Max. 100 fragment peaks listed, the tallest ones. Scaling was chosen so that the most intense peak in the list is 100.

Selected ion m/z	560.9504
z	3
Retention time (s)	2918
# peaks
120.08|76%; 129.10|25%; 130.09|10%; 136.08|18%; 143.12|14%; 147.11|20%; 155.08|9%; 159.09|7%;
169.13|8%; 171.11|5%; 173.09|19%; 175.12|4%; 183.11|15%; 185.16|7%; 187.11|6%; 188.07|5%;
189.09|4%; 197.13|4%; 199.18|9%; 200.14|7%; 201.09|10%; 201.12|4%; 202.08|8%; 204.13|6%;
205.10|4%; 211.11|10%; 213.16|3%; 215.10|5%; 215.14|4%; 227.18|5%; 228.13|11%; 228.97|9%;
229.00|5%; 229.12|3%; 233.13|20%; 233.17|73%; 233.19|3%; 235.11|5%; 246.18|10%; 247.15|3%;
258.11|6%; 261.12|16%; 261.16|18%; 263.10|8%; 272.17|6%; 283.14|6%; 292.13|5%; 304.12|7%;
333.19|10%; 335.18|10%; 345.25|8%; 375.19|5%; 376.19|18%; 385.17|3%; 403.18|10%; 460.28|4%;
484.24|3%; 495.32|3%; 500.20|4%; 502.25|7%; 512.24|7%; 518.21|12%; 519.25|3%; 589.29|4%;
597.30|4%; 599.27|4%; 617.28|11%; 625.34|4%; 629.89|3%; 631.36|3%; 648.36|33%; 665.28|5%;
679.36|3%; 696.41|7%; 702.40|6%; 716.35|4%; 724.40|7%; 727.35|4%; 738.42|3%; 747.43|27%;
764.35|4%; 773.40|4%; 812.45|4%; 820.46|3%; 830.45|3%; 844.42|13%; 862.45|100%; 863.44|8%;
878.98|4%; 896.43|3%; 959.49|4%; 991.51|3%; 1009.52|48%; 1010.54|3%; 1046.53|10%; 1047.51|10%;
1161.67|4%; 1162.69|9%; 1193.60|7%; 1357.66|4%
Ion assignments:
| m/z | ion |
|---|---|
| 147.11 | y1 |
| 204.13 | y3^2 |
| 631.36 | y5 |
| 702.40 | y6 |
| 830.45 | y7 |
| 959.49 | y8 |
| 1046.53 | y9 |
| 1193.60 | y10 |
| 597.30 | y10^2 |
| 727.35 | y12^2 |
| 228.13 | b2 |
| 129.10 | y1-H2O |
| 130.09 | y1-NH3 |
| 812.45 | y7-H2O |
| 211.11 | b2-NH3 |
| 200.14 | a2 |
| 120.08 | immonium F |
| 136.08 | immonium Y |
Peptide call: LNPYFSEQASHFLK
Estimated confidence: 99%
Mods: none | Molecular formula: C79H113N19O22 | Precursor error: -0.8 ppm | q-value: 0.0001 | Neutral mass: 1679.829 Da
Likely also present: IFDVSTDVVK (2+, m/z 561.81): y2 246.18, b2 261.16, y3 345.25, b3 376.19, y4 460.28, y6 648.36, y7 747.43, y8 862.45, y9 1009.52

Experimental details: Sample details: organism: Metallosphaera javensis; material: whole cells; treatment: none (host monoculture). Digestion: trypsin. MS instrument: Orbitrap Exploris 480 | fragmentation: HCD.